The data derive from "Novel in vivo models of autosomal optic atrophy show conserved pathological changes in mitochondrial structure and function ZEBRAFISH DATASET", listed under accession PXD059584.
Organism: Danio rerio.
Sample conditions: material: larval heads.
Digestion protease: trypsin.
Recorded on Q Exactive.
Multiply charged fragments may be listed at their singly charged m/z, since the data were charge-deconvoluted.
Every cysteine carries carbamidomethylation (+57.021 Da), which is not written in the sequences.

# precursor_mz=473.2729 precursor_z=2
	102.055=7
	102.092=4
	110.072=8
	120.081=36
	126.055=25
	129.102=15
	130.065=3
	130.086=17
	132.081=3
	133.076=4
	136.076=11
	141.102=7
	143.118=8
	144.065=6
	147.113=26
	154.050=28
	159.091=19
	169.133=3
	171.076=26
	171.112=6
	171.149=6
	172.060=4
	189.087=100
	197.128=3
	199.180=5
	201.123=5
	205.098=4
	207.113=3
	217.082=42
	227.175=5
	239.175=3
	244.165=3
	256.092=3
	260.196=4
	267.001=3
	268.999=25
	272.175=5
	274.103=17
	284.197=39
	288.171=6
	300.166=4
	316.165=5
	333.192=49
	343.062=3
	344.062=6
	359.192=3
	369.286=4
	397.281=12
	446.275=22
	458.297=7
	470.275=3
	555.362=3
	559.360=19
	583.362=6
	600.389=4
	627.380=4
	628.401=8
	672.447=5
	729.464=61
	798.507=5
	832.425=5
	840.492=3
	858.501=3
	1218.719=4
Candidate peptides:
1. SEGLLLWK (confidence 0.99)
Intensity explained: 61%
Backbone bonds with an ion: 7 of 7
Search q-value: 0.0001
Source protein: Ferroptosis suppressor protein 1 (aifm2, E7FFC4)
Protein's organism: Danio rerio
Measured neutral mass: 944.531 Da
Order not shown by the fragments: none
Fragment assignments: 147.113 = y1, 333.192 = y2, 446.275 = y3, 559.360 = y4, 672.447 = y5, 729.464 = y6, 858.501 = y7, 217.082 = b2, 274.103 = b3, 129.102 = y1-H2O, 130.086 = y1-NH3, 316.165 = y2-NH3, 840.492 = y7-H2O, 256.092 = b3-H2O, 189.087 = a2, 143.118 = internal GL-CO, 171.112 = internal GL, 199.180 = internal LL-CO, 227.175 = internal LL, 284.197 = internal GLL, 397.281 = internal GLLL, 102.055 = E immonium, 159.091 = W immonium